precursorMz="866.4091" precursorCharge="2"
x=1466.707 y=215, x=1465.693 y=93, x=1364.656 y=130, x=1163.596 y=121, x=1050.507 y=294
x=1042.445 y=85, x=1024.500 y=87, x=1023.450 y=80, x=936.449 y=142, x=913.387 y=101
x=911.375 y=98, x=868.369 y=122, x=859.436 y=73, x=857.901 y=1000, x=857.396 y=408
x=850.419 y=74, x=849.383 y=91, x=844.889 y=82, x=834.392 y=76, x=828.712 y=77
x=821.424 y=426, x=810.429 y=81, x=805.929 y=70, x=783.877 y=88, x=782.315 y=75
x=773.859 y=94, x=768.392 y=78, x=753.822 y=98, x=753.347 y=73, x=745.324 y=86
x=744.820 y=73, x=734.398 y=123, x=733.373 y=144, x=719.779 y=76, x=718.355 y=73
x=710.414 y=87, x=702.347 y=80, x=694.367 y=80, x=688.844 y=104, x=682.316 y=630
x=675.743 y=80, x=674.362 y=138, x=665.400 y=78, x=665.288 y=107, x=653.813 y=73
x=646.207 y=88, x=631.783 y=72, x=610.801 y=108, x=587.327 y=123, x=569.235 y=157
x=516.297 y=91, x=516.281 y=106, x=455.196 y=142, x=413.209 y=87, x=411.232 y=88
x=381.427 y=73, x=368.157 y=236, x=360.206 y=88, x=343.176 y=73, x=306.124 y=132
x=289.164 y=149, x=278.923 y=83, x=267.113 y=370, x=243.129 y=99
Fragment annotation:
| m/z | ion |
|---|---|
| 289.164 | y2 |
| 360.206 | y3 |
| 516.281 | y5 |
| 587.327 | y6 |
| 674.362 | y7 |
| 821.424 | y8 |
| 936.449 | y9 |
| 1050.507 | y10 |
| 1163.596 | y11 |
| 1364.656 | y13 |
| 1465.693 | y14 |
| 267.113 | b2 |
| 368.157 | b3 |
| 455.196 | b4 |
| 569.235 | b5 |
| 682.316 | b6 |
| 911.375 | b8 |
| 343.176 | y3-NH3 |
| 665.288 | b6-NH3 |
| 857.396 | parent-H2O++ |
| 857.901 | parent-NH3++ |
Sequences that fit: {"HETSNINDFSAGVANR": "99%"}
Formula: C71H110N24O27 | Monoisotopic mass: 1730.7972 Da | Matched intensity: 56% | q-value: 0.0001 | Organism: Homo sapiens | Specificity: one end was not made by the enzyme

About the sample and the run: Sample origin: Homo sapiens. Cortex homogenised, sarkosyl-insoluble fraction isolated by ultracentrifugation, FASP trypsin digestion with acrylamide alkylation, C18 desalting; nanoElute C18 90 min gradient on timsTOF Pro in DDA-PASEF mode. Conditions of this sample: material: cerebral cortex; clinical group: Alzheimer disease; extract: sarkosyl-insoluble fraction. Protein digestion was performed with trypsin. The data come from timsTOF Pro.